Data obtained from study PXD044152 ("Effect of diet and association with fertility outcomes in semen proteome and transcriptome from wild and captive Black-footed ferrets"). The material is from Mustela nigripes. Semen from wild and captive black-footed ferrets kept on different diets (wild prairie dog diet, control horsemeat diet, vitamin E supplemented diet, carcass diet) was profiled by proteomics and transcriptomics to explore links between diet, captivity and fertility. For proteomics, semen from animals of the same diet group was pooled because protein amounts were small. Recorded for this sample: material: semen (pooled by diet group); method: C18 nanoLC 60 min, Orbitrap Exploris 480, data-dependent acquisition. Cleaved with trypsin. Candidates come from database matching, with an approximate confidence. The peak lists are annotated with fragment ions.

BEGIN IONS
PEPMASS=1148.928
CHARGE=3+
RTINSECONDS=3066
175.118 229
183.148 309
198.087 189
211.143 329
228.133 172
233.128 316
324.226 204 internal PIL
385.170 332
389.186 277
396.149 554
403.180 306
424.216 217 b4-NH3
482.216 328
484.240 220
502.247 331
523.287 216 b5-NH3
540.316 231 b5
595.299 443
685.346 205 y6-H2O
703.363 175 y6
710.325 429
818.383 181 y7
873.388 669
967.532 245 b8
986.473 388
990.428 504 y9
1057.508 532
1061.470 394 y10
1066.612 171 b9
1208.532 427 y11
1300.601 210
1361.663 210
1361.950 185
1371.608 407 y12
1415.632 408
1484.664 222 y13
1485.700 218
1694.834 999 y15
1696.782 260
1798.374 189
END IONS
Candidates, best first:
1) QLQAVLQWVAASELNVPILYFAGDDEGIQEK | 90%
Mods: none; Matched intensity: 37%; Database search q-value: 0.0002; Order taken from the database: Q1-V5, L6-W8, A10-V16, P17-I18, G23-D24, E26-K31